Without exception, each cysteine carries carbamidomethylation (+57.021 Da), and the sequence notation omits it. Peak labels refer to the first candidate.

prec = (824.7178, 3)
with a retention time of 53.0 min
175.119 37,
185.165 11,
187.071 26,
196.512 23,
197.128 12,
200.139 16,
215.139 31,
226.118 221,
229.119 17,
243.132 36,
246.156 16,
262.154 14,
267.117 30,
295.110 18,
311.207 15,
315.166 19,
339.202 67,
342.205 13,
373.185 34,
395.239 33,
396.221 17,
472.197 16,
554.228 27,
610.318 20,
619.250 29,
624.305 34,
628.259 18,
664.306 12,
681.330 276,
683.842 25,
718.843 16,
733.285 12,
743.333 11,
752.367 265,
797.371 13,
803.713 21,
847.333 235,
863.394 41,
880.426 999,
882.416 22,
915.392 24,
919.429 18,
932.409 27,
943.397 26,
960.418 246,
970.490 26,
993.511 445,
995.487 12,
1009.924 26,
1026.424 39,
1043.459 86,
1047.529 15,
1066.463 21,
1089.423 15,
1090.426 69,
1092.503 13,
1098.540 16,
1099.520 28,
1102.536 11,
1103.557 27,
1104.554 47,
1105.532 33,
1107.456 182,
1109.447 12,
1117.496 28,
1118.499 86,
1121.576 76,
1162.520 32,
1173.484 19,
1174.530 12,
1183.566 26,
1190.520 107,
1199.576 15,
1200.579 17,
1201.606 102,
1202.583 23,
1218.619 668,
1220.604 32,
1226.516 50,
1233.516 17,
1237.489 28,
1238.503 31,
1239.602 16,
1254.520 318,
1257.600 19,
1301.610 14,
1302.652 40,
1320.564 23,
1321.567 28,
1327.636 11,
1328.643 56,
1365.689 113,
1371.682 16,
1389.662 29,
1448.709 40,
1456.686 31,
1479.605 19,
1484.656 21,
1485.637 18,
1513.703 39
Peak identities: 880.426 -> y9 | 1218.619 -> y12 | 993.511 -> y10 | 1254.520 -> b11 | 681.330 -> y6 | 752.367 -> y7 | 960.418 -> b9 | 847.333 -> b8 | 226.118 -> PQ internal | 1107.456 -> b10 | 1365.689 -> y13 | 1190.520 -> b11-64 | 1043.459 -> b10-64 | 1121.576 -> y11 | 1090.426 -> b10-17 | 339.202 -> PQL internal | 863.394 -> y9-17 | 175.119 -> y1 | 373.185 -> FPQ internal | 624.305 -> y5 | 267.117 -> M(ox)F-28 internal | 619.250 -> b6 | 1237.489 -> b11-17 | 1103.557 -> y11-18 | 554.228 -> b10(2+) | 187.071 -> AD internal | 943.397 -> b9-17 | 315.166 -> b3 | 295.110 -> M(ox)F internal | 396.221 -> PQLG internal | 472.197 -> b9-17(2+) | 246.156 -> y2 | 200.139 -> b2 | 664.306 -> y6-17 | 733.285 -> b7
Likeliest peptide: KADGSCNNIM(ox)FPQLGAAGNTYAR, 0.99
PTMs: oxidation on M10; Formula: C103H162N32O35S2; Calculated mass: 2471.1322 Da; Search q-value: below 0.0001; Protein: Linoleate diol synthase (SMACR_09193, A0A8S9A3N1); Residues: 179-201

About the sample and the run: Organism of origin: Sordaria macrospora. The sample: strain: R19027 (wild type); genotype: wild type; genome: PRJNA391581; material: mycelium; time: 7 days; medium: BMM liquid medium; method: trypsin digestion, pH 8. Protease used: trypsin.